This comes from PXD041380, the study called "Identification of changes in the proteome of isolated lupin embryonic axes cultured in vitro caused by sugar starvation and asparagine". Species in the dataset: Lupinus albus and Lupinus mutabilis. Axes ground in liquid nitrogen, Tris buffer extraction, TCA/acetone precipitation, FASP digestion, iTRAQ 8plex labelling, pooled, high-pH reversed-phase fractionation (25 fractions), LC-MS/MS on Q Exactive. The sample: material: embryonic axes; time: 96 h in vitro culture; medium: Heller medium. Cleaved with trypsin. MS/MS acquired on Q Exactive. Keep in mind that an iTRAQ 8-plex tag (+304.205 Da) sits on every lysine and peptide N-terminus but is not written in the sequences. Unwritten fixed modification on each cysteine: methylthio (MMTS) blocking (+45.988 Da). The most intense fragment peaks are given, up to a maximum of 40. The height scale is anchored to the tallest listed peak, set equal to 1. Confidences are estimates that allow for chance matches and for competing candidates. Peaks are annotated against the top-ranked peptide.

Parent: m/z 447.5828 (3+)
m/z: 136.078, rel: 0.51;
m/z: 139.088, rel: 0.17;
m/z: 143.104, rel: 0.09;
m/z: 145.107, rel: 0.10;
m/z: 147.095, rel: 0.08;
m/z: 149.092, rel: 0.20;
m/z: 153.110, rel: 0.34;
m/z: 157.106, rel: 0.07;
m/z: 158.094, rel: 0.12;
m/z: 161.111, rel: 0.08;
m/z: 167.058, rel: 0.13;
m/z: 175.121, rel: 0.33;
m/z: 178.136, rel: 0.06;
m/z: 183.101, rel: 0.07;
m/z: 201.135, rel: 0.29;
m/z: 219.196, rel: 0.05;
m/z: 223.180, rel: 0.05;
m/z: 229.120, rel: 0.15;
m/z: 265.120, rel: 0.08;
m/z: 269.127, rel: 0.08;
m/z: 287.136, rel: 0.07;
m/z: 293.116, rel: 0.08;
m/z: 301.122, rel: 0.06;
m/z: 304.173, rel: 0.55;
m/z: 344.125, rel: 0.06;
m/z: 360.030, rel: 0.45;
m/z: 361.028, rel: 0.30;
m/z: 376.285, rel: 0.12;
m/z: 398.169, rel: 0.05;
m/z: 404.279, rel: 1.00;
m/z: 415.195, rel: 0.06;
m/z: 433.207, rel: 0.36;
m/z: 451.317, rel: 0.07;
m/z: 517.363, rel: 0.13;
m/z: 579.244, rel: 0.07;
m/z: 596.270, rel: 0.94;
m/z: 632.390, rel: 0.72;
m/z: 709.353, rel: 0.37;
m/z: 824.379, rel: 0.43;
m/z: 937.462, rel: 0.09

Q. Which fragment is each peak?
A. 136.078 (Imm-Y); 158.094 (y1-NH3); 175.121 (y1); 229.120 (internal LD); 265.120 (internal YE-CO); 287.136 (y2-NH3); 293.116 (internal YE); 376.285 (a1); 404.279 (b1); 415.195 (y3-H2O); 433.207 (y3); 517.363 (b2); 579.244 (y4-NH3); 596.270 (y4); 632.390 (b3); 709.353 (y5); 824.379 (y6); 937.462 (y7)

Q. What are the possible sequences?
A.
- VLDIYEER, probability 99%

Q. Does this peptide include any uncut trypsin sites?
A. None.

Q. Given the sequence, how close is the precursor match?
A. -1.8 ppm, based on a calculated m/z of 447.5836.